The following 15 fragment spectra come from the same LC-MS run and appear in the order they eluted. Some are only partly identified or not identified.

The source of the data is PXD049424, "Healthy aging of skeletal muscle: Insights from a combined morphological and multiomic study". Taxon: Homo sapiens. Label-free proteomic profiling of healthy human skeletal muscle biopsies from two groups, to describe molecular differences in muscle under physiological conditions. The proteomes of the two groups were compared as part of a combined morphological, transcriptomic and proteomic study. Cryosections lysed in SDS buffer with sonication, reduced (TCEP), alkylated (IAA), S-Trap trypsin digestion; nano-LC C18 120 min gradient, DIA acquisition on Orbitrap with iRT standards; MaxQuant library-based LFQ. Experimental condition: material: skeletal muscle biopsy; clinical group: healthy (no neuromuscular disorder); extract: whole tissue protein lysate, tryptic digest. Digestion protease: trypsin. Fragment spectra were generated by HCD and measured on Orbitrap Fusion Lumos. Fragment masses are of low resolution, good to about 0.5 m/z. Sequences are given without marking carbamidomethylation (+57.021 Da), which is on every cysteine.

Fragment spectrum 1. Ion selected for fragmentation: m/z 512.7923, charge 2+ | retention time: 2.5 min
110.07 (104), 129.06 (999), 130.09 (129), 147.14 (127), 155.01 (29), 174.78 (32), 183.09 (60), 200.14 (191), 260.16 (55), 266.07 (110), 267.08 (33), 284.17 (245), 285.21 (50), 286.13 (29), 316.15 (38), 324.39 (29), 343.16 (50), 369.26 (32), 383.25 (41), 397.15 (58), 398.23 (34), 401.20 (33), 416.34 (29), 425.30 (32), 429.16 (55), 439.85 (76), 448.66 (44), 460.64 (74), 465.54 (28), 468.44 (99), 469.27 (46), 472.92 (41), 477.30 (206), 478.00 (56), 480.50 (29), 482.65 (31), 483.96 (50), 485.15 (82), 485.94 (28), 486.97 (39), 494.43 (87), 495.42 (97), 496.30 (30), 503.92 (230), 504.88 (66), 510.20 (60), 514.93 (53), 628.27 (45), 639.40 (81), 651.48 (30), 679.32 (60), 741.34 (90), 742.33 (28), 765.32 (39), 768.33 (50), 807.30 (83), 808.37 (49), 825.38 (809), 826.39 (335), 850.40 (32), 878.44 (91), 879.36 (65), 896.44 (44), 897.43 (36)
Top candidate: AKGEEIIHK
Confidence: confident
Other candidates: none close
Assignments: y1-18 at 129.06 | y7 at 825.38 | y7 13C at 826.39 | y2 at 284.17 | precursor-18^2 at 503.92 | y8^2 at 477.30 | b2 at 200.14 | y1 at 147.14 | y2-18 at 266.07 | H immonium at 110.07 | y8-18^2 at 468.44 | b8 at 878.44 | b7 at 741.34 | y5 at 639.40 | b8 13C at 879.36 | b2-17 at 183.09 | y6 at 768.33 | b6 at 628.27 | b4-17 at 369.26 | b7 13C at 742.33

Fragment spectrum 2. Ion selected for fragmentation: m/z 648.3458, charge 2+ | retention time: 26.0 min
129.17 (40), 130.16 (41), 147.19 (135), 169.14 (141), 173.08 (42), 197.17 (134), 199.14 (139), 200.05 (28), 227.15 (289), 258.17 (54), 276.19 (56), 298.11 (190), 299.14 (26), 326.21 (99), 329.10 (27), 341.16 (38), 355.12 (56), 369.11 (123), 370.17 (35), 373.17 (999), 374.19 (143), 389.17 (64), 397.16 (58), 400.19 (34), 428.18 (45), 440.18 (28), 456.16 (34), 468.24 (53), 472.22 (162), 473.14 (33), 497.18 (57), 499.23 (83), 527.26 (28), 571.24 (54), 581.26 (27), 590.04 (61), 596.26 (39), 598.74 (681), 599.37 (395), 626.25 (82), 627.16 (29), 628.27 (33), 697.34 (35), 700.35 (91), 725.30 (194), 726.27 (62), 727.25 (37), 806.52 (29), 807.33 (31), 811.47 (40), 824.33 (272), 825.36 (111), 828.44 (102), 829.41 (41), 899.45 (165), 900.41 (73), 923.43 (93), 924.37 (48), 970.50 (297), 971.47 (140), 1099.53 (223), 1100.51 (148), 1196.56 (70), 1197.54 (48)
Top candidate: VPEAAQEVVPEK
Confidence: confident
Other candidates: none close
Assignments: y3 at 373.17 | y11^2 at 598.74 | y9 at 970.50 | b8 at 824.33 | y10 at 1099.53 | b7 at 725.30 | a3 at 298.11 | y8 at 899.45 | y4 at 472.22 | y10 13C at 1100.51 | y3 13C at 374.19 | a2 at 169.14 | y9 13C at 971.47 | y1 at 147.19 | b2 at 197.17 | a4 at 369.11 | b8 13C at 825.36 | y7 at 828.44 | b3 at 326.21 | b9 at 923.43 | y6 at 700.35 | y8 13C at 900.41 | y11 at 1196.56 | b7 13C at 726.27 | b4 at 397.16 | y3-18 at 355.12 | y2 at 276.19 | y5 at 571.24 | y2-18 at 258.17 | b5 at 468.24 | b9 13C at 924.37 | y11 13C at 1197.54 | y7 13C at 829.41 | y7-17 at 811.47 | b6 at 596.26 | a7 at 697.34 | y4 13C at 473.14 | b8-17 at 807.33 | a5 at 440.18

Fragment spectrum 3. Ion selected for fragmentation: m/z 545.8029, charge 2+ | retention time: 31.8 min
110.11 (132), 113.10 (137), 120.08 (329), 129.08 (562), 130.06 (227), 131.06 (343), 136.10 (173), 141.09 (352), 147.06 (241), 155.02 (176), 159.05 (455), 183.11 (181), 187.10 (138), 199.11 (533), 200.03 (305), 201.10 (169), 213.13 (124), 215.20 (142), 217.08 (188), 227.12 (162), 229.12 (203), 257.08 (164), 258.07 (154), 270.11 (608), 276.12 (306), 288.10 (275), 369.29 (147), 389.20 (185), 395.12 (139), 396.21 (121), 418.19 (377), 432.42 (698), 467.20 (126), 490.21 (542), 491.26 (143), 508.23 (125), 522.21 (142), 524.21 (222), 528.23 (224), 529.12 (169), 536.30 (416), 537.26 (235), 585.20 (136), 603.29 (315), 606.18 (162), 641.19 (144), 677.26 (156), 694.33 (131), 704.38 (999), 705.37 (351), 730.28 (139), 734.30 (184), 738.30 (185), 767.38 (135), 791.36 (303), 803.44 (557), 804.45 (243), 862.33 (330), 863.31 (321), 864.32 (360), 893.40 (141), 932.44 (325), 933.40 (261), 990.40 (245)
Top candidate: GTEVTITIEK
Confidence: confident
Other candidates: none close
Assignments: y6 at 704.38 | b3-18 at 270.11 | y1-18 at 129.08 | y7 at 803.44 | y4 at 490.21 | b2 at 159.05 | b2-18 at 141.09 | y6 13C at 705.37 | a2 at 131.06 | y8 at 932.44 | y5 at 603.29 | y2 at 276.12 | b3 at 288.10 | y7 13C at 804.45 | y1 at 147.06 | y3 at 389.20 | y4 13C at 491.26

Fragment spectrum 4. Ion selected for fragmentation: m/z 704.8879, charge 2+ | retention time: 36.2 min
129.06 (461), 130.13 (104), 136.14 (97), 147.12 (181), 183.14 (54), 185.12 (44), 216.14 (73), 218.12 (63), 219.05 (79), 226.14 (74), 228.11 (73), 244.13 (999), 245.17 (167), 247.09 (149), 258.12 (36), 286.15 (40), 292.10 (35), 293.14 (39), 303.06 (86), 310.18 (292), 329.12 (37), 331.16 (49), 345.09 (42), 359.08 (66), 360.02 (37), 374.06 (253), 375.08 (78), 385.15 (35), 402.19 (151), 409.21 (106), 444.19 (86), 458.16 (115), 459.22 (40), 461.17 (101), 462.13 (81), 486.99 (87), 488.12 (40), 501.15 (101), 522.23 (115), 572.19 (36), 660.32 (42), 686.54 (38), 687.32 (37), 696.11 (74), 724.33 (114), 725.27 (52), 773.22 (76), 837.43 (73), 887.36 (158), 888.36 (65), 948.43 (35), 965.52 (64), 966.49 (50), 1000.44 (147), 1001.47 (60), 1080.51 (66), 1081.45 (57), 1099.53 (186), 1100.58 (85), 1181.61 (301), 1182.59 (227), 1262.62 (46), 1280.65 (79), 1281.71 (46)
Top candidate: KVTDQISDIVYK
Confidence: confident
Other candidates: none close
Assignments: y1-18 at 129.06 | y10 at 1181.61 | y2 at 310.18 | y10 13C at 1182.59 | b10 at 1099.53 | y1 at 147.12 | b8 at 887.36 | b9 at 1000.44 | y4 at 522.23 | y6 at 724.33 | y3 at 409.21 | Y immonium at 136.14 | b4 at 444.19 | b10 13C at 1100.58 | y11 at 1280.65 | b2 at 228.11 | y7 at 837.43 | y9 at 1080.51 | b8 13C at 888.36 | y8 at 965.52 | b9 13C at 1001.47 | y6 13C at 725.27 | y11 13C at 1281.71 | y2-17 at 293.14 | b3 at 329.12 | b5 at 572.19 | y2-18 at 292.10 | y8-17 at 948.43

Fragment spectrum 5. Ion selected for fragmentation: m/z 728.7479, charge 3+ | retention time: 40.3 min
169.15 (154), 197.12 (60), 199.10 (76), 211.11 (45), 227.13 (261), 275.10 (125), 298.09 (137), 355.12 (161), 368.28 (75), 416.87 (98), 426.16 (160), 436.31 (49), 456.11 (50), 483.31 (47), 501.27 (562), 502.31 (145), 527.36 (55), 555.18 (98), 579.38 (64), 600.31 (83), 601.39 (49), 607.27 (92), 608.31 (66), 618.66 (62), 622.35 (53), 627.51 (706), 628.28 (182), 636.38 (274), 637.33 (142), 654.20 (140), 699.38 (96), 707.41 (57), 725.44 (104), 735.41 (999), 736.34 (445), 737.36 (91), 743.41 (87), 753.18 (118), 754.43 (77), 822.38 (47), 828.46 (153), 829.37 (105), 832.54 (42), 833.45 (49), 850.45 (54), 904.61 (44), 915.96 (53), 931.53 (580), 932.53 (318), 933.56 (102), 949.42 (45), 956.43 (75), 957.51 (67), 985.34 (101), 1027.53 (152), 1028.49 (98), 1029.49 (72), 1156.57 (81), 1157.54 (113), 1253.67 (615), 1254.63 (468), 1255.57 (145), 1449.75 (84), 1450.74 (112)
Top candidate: KPEAPIVPVPEAQEVVPEKK
Confidence: confident
Other candidates: none close
Assignments: b7 at 735.41 | y11^2 at 627.51 | y11 at 1253.67 | b9 at 931.53 | y4 at 501.27 | y11 13C at 1254.63 | b7 13C at 736.34 | b9 13C at 932.53 | b6 at 636.38 | b3 at 355.12 | b4 at 426.16 | y7 at 828.46 | y9 at 1027.53 | y4 13C at 502.31 | b6 13C at 637.33 | y2 at 275.10 | b11 at 1157.54 | y7 13C at 829.37 | y13^2 at 725.44 | b8^2 at 416.87 | y6 at 699.38 | b14^2 at 743.41 | y13 at 1449.75 | y5 at 600.31 | y10 at 1156.57 | b7^2 at 368.28 | y8 at 956.43 | a7 at 707.41 | y17^2 at 915.96 | b16-18^2 at 833.45 | y4-18 at 483.31 | b8 at 832.54

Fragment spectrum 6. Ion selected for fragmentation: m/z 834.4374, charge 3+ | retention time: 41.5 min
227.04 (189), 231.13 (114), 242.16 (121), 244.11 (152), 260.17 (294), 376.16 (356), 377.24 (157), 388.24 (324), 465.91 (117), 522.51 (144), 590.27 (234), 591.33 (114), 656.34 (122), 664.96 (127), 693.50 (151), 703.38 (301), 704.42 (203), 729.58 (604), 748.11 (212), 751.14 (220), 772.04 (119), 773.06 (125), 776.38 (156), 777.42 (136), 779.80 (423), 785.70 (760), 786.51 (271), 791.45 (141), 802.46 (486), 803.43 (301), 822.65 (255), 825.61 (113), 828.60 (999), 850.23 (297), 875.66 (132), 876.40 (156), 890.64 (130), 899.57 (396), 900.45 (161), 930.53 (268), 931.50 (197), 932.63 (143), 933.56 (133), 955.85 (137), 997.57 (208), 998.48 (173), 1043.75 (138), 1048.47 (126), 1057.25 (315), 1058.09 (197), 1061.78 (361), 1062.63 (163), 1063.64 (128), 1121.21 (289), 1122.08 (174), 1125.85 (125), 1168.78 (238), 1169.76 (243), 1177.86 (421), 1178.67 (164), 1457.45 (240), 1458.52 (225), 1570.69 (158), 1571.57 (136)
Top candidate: NEISEM(ox)NRAIQRLQAEIDNIK
Confidence: tentative
Other candidates: none close
Assignments: precursor-18^3 at 828.60 | y7 at 802.46 | b20^2 at 1177.86 | y7 13C at 803.43 | y2 at 260.17 | y8 at 930.53 | y8 13C at 931.50 | b2-17 at 227.04 | b2 at 244.11 | y9^2 or b9-18^2 at 522.51 | y2-18 at 242.16 | y8^2 at 465.91 | y14-18^2 at 825.61

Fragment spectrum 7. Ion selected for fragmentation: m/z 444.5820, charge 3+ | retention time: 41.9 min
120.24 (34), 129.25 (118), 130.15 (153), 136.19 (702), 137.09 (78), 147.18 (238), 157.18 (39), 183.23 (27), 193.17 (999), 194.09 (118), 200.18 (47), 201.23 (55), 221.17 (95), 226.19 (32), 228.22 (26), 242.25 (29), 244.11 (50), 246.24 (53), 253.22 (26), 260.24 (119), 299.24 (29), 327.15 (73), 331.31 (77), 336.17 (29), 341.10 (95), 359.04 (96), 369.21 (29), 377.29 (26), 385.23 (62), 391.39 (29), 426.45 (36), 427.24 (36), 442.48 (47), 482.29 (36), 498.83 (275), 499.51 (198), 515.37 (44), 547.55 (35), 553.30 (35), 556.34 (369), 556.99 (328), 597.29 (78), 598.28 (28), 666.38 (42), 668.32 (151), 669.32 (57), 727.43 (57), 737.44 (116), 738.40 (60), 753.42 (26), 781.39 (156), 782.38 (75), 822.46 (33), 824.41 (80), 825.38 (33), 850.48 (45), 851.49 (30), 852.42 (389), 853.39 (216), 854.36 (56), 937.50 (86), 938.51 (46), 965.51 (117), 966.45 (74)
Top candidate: GYDLRPDAIAIK
Confidence: confident
Other candidates: none close
Assignments: a2 at 193.17 | Y immonium at 136.19 | y10^2 at 556.34 | y9^2 at 498.83 | y1 at 147.18 | y1-17 at 130.15 | y2 at 260.24 | y1-18 at 129.25 | b2 at 221.17 | y3 at 331.31 | y7 at 727.43 | y8^2 at 442.48 | y5 at 515.37 | y2-18 at 242.25 | b3 at 336.17

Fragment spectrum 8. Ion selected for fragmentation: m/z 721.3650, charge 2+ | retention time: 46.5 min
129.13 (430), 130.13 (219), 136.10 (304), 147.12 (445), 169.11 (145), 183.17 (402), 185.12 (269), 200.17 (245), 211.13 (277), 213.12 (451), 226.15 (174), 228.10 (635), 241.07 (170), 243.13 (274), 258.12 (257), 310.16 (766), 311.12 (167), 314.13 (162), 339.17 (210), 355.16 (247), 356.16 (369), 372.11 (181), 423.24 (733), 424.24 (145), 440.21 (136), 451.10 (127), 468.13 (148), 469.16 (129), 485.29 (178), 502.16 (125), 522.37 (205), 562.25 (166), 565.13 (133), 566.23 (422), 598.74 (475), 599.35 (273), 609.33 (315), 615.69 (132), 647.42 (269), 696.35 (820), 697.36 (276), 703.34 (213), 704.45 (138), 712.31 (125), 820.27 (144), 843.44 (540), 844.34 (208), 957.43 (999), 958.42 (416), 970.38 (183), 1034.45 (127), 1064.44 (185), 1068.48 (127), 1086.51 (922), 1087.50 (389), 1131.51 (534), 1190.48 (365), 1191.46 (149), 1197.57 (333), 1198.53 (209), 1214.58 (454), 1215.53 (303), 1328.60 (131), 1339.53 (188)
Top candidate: LNQENFSSVLYK
Confidence: fairly confident
Other candidates: none close
Assignments: y8 at 957.43 | y9 at 1086.51 | y6 at 696.35 | y2 at 310.16 | y3 at 423.24 | b2 at 228.10 | y7 at 843.44 | y10 at 1214.58 | y1 at 147.12 | y1-18 at 129.13 | y8 13C at 958.42 | y9 13C at 1087.50 | b3 at 356.16 | y5 at 609.33 | Y immonium at 136.10 | y10 13C at 1215.53 | b2-17 at 211.13 | y6 13C at 697.36 | b5 at 599.35 | a2 at 200.17 | b3-17 at 339.17 | y7 13C at 844.34 | y4 at 522.37 | b4 at 485.29 | b4-17 at 468.13 | y3 13C at 424.24 | y11 at 1328.60 | y9-18 at 1068.48 | precursor-18^2 at 712.31

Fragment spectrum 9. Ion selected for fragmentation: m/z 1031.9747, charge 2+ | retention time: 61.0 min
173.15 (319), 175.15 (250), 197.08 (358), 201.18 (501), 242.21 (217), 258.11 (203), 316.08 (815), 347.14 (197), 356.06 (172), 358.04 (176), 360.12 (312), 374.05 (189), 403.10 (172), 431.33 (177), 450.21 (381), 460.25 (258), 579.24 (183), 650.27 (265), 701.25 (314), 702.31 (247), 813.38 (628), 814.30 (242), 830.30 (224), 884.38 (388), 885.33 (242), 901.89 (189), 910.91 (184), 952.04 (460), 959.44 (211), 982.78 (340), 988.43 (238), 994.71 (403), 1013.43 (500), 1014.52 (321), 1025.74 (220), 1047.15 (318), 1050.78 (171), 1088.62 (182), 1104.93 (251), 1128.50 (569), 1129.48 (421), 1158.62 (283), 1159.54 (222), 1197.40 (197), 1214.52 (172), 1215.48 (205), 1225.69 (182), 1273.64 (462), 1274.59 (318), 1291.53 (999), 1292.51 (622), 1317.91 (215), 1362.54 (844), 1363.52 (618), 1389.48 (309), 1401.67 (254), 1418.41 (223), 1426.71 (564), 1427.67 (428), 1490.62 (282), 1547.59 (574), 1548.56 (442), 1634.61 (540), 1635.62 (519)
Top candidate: TVDLSGQAYDEAYAEFQR
Confidence: confident
Other candidates: none close
Assignments: y10 at 1291.53 | y11 at 1362.54 | b3 at 316.08 | y6 at 813.38 | y10 13C at 1292.51 | y11 13C at 1363.52 | y13 at 1547.59 | y9 at 1128.50 | y14 at 1634.61 | y14 13C at 1635.62 | b2 at 201.18 | y8 at 1013.43 | y13 13C at 1548.56 | y9 13C at 1129.48 | y7 at 884.38 | y3 at 450.21 | y8 13C at 1014.52 | a2 at 173.15 | b7 at 701.25 | y12 at 1490.62 | y5 at 650.27 | y1 at 175.15 | y6 13C at 814.30 | y7 13C at 885.33 | y4 at 579.24

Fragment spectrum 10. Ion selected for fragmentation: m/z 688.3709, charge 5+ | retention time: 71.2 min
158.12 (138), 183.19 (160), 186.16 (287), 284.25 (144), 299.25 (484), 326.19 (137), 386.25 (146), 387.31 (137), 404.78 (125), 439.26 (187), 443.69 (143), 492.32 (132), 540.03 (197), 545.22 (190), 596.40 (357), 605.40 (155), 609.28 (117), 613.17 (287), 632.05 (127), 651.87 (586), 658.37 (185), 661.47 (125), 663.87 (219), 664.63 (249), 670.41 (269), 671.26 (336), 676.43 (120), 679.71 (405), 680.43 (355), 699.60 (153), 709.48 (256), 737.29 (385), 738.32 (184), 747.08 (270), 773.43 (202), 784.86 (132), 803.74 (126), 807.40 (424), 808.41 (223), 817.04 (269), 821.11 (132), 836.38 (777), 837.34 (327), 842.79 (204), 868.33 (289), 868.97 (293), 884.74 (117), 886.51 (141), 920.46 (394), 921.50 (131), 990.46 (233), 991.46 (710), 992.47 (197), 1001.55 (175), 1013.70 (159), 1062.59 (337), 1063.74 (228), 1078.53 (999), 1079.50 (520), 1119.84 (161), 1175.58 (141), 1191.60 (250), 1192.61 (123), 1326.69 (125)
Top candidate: AGVGEHADVPGPIIVEEKLEAPDIDLDLELRK
Confidence: fairly confident
Other candidates: none close
Assignments: b9 or b17^2 at 836.38 | b8 at 737.29 | y23^3 or y7-18 at 868.33 | y19^3 at 747.08 | y21^3 at 817.04 | b11 at 990.46 | y11^2 at 663.87 | y6 at 773.43 | y4 at 545.22 | y5 at 658.37 | b8 13C at 738.32 | y8 at 1001.55 | y19^2 at 1119.84 | y17^2 at 1013.70 | y12^2 at 699.60 | a5 at 386.25 | y7 at 886.51 | y11 at 1326.69 | y15^2 at 884.74

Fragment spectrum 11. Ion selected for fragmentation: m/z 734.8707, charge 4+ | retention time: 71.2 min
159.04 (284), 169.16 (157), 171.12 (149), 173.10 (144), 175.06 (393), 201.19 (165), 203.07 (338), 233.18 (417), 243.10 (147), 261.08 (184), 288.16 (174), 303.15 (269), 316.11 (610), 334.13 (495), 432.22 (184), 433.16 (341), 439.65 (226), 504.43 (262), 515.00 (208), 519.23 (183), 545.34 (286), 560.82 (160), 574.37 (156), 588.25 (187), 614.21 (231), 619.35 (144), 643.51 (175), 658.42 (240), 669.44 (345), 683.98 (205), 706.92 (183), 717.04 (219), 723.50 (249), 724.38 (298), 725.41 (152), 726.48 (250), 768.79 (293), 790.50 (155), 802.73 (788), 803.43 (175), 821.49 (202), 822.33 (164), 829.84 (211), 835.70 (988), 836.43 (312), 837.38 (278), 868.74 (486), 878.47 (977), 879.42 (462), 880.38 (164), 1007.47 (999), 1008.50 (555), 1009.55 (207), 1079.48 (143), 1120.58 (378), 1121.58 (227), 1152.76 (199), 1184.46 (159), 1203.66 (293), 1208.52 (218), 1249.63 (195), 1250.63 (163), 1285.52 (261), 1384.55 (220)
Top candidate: DSMVVTWARPVDDGGTEIEGYILEKR
Confidence: confident
Other candidates: none close
Assignments: y8 at 1007.47 | y22^3 at 835.70 | y7 at 878.47 | y21^3 at 802.73 | b3-18 at 316.11 | y8 13C at 1008.50 | b3 at 334.13 | y23^3 at 868.74 | y7 13C at 879.42 | y1 at 175.06 | y9 at 1120.58 | b4 at 433.16 | b2 at 203.07 | y20^3 at 768.79 | y4 at 545.34 | W immonium at 159.04 | y2 at 303.15 | y8^2 at 504.43 | y5 at 658.42 | y9 13C at 1121.58 | y6 at 821.49 | y20^2 at 1152.76 | y10 at 1249.63 | y3 at 432.22 | y19^3 at 706.92 | y6-18 at 803.43 | y10 13C at 1250.63 | y9^2 at 560.82 | y14^2 at 790.50

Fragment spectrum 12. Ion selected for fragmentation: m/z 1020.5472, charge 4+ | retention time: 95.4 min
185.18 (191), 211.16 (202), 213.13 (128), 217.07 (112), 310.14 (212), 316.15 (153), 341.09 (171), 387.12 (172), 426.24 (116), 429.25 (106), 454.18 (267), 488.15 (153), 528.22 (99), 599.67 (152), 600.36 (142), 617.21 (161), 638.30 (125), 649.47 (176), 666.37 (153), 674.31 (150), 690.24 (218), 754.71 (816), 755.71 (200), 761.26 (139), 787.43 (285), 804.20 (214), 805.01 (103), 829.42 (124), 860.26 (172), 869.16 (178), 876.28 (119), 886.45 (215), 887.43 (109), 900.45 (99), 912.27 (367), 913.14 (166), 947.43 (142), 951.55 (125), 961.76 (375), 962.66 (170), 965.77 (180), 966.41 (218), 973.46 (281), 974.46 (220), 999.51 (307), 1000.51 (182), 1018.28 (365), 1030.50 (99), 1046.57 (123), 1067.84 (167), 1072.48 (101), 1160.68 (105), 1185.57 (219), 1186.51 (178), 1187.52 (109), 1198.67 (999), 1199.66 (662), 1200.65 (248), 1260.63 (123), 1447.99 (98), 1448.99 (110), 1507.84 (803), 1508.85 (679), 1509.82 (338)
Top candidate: VLPENIYGIGEPCETSDAVLVSEVPLVPAKLEVVDVTK
Confidence: fairly confident
Other candidates: none close
Assignments: y11 at 1198.67 | y14^2 at 754.71 | y14 at 1507.84 | y14 13C at 1508.85 | y11 13C at 1199.66 | y18^2 at 961.76 | y17^2 at 912.27 | y19^2 at 1018.28 | b9 at 999.51 | b11 at 1185.57 | b8 at 886.45 | y15^2 at 804.20 | b3 at 310.14 | a2 at 185.18 | b9 13C at 1000.51 | y27^3 at 965.77 | b11 13C at 1186.51 | y20^2 at 1067.84 | b6 at 666.37 | b2 at 213.13 | a6 at 638.30 | b7 at 829.42 | b8 13C at 887.43 | y22^2 at 1160.68 | y9 at 1030.50 | y27^2 at 1447.99

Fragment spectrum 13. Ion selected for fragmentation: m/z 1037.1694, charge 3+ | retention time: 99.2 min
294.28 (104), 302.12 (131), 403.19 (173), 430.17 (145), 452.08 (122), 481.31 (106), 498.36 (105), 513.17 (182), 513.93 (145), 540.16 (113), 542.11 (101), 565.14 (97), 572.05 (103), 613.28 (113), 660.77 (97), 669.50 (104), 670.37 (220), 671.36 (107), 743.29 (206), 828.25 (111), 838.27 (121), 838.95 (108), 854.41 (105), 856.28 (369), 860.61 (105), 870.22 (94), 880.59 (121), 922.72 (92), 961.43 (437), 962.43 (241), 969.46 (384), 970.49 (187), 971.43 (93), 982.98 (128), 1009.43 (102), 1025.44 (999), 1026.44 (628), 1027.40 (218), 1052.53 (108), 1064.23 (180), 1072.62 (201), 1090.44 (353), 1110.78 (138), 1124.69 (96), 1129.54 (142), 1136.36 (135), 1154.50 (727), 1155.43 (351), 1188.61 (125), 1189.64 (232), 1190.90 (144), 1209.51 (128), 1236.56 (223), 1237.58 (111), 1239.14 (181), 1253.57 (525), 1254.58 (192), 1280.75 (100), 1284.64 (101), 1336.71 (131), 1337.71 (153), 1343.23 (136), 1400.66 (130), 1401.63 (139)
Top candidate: AGVSDPSEILGPLTADDAFVEPTM(ox)DLSAFK
Confidence: fairly confident
Other candidates: none close
Assignments: y9 at 1025.44 | y10 at 1154.50 | y11 at 1253.57 | b10 at 969.46 | b9 at 856.28 | y10 13C at 1155.43 | b13 or y11-17 at 1236.56 | b8 at 743.29 | y11 13C at 1254.58 | b10 13C at 970.49 | y9^2 at 513.17 | b14 at 1337.71 | b5 at 430.17 | y12 13C at 1401.63 | y12 at 1400.66 | y4 at 452.08 | b9-18 at 838.27 | y2 at 294.28

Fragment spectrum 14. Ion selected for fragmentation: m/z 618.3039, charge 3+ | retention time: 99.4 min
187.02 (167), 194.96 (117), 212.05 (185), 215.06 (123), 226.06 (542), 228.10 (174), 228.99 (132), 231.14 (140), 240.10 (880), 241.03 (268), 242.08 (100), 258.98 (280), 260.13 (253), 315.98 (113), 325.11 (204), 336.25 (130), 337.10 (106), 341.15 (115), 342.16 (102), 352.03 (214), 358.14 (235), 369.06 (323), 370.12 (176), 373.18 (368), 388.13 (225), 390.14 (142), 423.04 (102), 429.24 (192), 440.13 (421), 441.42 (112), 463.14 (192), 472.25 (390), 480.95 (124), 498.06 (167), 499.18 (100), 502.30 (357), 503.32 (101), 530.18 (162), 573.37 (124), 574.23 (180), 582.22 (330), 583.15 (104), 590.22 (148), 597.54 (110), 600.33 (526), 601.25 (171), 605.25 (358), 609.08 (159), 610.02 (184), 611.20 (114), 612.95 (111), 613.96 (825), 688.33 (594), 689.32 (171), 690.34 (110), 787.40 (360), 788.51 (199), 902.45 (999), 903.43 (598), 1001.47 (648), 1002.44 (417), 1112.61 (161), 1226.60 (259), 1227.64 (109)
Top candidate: (pyro)-QQEEEPQVDVWELLK
Confidence: confident
Other candidates: none close
Assignments: y7 at 902.45 | b2 at 240.10 | y10^2 at 613.96 | y8 at 1001.47 | y7 13C at 903.43 | y5 at 688.33 | y8 13C at 1002.44 | y3 at 373.18 | y6 at 787.40 | y4 at 502.30 | b3 at 369.06 | y10 at 1226.60 | y2 at 260.13 | b3-17 at 352.03 | y6 13C at 788.51 | a2 at 212.05 | b10-18^2 at 574.23 | y5 13C at 689.32 | b4 at 498.06 | b5-18 at 609.08 | a3 at 341.15 | y10 13C at 1227.64 | y4 13C at 503.32

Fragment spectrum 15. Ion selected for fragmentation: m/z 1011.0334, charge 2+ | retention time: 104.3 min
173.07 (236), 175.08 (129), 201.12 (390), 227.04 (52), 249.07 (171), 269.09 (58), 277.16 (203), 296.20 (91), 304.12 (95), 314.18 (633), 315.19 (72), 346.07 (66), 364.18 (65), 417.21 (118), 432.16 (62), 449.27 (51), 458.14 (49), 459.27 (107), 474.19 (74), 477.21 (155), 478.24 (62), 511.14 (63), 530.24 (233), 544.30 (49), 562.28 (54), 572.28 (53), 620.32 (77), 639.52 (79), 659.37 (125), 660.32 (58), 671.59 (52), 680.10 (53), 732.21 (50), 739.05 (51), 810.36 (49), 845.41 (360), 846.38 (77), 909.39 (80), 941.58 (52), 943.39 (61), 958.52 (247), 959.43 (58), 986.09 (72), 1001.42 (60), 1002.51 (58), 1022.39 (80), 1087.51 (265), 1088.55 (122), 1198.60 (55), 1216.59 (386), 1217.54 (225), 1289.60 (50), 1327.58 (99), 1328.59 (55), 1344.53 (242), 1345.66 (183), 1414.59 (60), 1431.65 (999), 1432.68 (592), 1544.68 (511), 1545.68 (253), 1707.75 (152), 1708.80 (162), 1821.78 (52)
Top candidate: SILYLSQEELWELLER
Confidence: confident
Other candidates: none close
Assignments: y11 at 1431.65 | b3 at 314.18 | y11 13C at 1432.68 | y12 at 1544.68 | b2 at 201.12 | y9 at 1216.59 | y6 at 845.41 | y8 at 1087.51 | y12 13C at 1545.68 | y7 at 958.52 | y10 or b11-18 at 1344.53 | a2 at 173.07 | y4 at 530.24 | y9 13C at 1217.54 | y13 13C at 1708.80 | b4 at 477.21 | y13 at 1707.75 | y1 at 175.08 | y5 or b6-18 at 659.37 | y8 13C at 1088.55 | y3 at 417.21 | b4-18 at 459.27 | y10-17 at 1327.58 | y2 at 304.12 | b3-18 at 296.20 | y6 13C at 846.38 | b4 13C at 478.24 | y11-17 at 1414.59 | y7 13C at 959.43 | y10-17 13C at 1328.59 | y9-18 at 1198.60 | a5 at 562.28 | b5-18 at 572.28 | y7-17 at 941.58 | a4 at 449.27 | y8^2 at 544.30